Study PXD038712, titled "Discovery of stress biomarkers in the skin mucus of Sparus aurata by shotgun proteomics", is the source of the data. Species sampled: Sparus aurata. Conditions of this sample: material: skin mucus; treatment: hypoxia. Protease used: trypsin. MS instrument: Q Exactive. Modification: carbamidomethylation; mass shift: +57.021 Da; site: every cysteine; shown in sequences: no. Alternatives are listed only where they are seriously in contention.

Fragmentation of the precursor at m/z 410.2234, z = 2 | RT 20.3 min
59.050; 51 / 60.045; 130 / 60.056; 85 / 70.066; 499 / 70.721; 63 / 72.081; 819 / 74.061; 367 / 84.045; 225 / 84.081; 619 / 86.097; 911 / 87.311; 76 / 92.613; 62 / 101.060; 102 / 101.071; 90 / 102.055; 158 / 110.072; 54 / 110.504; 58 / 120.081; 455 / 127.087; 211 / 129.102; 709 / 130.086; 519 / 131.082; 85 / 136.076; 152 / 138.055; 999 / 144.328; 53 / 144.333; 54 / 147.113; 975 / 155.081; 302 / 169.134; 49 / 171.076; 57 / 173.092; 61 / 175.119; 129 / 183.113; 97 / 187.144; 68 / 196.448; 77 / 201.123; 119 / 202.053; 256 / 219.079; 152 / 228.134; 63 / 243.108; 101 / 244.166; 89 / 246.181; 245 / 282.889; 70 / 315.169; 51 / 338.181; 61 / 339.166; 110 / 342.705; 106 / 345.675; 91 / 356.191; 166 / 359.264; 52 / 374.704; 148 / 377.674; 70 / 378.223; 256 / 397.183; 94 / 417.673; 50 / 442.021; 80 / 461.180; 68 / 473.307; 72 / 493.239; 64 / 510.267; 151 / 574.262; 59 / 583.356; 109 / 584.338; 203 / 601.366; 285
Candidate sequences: {"AM(+15.99)QNLVK": "confident"}
PTMs: oxidation on M2 | Theoretical neutral mass: 818.4320 Da | Stretches of unproven order: none
Annotation: 72.081 [imm V] | 84.045 [imm Q-NH3] | 84.081 [imm K-NH3] | 86.097 [imm L/I] | 101.071 [imm Q] | 129.102 [y1-H2O] | 130.086 [y1-NH3] | 147.113 [y1] | 155.081 [b2-CH4SO] | 219.079 [b2] | 246.181 [y2] | 342.705 [y6-CH4SO 2+] | 356.191 [int QNL] | 359.264 [y3] | 374.704 [y6 2+] | 378.223 [p-CH4SO 2+] | 397.183 [b4-CH4SO] | 461.180 [b4] | 473.307 [y4] | 510.267 [b5-CH4SO] | 574.262 [b5] | 584.338 [y5-NH3] | 601.366 [y5]